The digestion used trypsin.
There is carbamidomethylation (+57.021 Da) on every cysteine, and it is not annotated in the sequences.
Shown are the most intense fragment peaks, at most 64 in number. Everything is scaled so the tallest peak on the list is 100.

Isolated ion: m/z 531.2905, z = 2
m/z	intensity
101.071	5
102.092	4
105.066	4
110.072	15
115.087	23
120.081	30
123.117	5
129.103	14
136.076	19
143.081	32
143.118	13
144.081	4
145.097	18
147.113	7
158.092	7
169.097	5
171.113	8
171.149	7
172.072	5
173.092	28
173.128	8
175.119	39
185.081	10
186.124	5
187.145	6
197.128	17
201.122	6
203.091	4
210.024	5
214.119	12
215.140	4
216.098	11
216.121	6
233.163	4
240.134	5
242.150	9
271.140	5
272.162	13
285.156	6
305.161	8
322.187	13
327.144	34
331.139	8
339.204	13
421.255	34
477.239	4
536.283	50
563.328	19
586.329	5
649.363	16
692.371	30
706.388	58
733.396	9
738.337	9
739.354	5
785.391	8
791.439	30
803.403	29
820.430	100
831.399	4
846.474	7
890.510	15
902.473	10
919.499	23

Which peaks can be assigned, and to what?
{"175.12": "y1 +R", "322.19": "y2 +F", "421.26": "y3 +V", "536.28": "y4 +D", "649.36": "y5 +I", "706.39": "y6 +G", "820.43": "y7 +N", "919.50": "y8 +V", "143.08": "b2 +AA", "242.15": "b3 +V", "158.09": "y1-NH3", "305.16": "y2-NH3", "803.40": "y7-NH3", "902.47": "y8-NH3", "115.09": "a2", "143.12": "int(AV-CO)", "171.11": "int(AV)", "172.07": "int(NG)", "186.12": "int(VN-CO)", "214.12": "int(VN)", "271.14": "int(VNG)", "285.16": "int(AVN)", "120.08": "immonium F"}

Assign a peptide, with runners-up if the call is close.
AAVNGIDVFR (confidence 99%)

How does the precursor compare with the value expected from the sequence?
Since the calculated m/z is 531.2905, the error works out to -0.1 ppm.